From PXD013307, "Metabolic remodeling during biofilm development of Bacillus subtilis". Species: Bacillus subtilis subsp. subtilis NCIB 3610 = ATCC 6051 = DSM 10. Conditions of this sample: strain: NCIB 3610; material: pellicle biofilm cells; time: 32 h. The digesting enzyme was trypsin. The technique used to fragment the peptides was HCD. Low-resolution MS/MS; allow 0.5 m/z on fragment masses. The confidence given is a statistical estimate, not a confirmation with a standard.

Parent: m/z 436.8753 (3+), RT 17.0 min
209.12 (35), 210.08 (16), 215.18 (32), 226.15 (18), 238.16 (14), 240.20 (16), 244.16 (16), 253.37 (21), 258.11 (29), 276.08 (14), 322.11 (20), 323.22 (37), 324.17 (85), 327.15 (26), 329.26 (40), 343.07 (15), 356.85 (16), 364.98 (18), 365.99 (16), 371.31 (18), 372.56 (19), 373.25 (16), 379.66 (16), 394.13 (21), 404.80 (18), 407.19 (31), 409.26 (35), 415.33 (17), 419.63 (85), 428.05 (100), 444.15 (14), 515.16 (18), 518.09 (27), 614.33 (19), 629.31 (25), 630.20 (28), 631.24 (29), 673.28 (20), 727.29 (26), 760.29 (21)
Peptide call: KLSDNDTQMEK
Confidence in the match: fairly confident
Mass error: +1.0 ppm
Backbone bonds with an ion: 5 of 10
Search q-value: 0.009
Protein match: Carboxy-terminal processing protease CtpA (ctpA, O34666)
Organism: Bacillus subtilis
Annotation:
209.12 35 n/a
210.08 16 n/a
215.18 32 n/a
226.15 18 n/a
238.16 14 n/a
240.20 16 n/a
244.16 16 n/a
253.37 21 n/a
258.11 29 y2-H2O
276.08 14 y2
322.11 20 n/a
323.22 37 n/a
324.17 85 n/a
327.15 26 n/a
329.26 40 b3
343.07 15 n/a
356.85 16 n/a
364.98 18 n/a
365.99 16 n/a
371.31 18 n/a
372.56 19 n/a
373.25 16 n/a
379.66 16 n/a
394.13 21 n/a
404.80 18 n/a
407.19 31 y3
409.26 35 n/a
415.33 17 n/a
419.63 85 n/a
428.05 100 n/a
444.15 14 b4
515.16 18 n/a
518.09 27 n/a
614.33 19 n/a
629.31 25 n/a
630.20 28 n/a
631.24 29 n/a
673.28 20 b6
727.29 26 n/a
760.29 21 n/a